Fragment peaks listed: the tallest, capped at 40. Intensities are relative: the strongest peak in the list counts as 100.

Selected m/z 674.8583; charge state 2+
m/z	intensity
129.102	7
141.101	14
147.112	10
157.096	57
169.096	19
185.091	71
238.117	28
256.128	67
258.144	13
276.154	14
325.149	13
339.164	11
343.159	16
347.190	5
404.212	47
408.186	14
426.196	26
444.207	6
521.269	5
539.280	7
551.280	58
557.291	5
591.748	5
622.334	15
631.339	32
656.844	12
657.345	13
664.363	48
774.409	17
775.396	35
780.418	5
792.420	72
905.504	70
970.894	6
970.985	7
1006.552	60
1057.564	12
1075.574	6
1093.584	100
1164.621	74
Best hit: SPASTIQLFGAEK (confidence 0.99)
Mods: none; Chemical formula: C60H97N15O20; Theoretical neutral mass: 1347.7034 Da; Explained intensity: 92%; From protein: Nop domain-containing protein (SS50377_11171, V6LVD8); Taxon: Spironucleus salmonicida; Measured neutral mass: 1347.702 Da
Fragment assignments: 129.102 [y1-H2O], 141.101 [PA-CO internal], 147.112 [y1], 157.096 [a2], 169.096 [PA internal], 185.091 [b2], 238.117 [b3-H2O], 256.128 [b3], 258.144 [y2-H2O], 276.154 [y2], 325.149 [b4-H2O], 343.159 [b4], 347.190 [y3], 404.212 [y4], 426.196 [b5-H2O], 444.207 [b5], 539.280 [b6-H2O], 551.280 [y5], 557.291 [b6], 622.334 [y12-H2O(2+)], 631.339 [y12(2+)], 664.363 [y6], 774.409 [y7-H2O], 775.396 [y7-NH3], 780.418 [b8-H2O], 792.420 [y7], 905.504 [y8], 1006.552 [y9], 1075.574 [y10-H2O], 1093.584 [y10], 1164.621 [y11]

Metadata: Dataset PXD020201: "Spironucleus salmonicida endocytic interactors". Sample species: Spironucleus salmonicida. Sample details: extract: native anti-HA co-immunoprecipitation eluate. Proteins were subjected to digestion with trypsin. Data were collected on Orbitrap Fusion Lumos.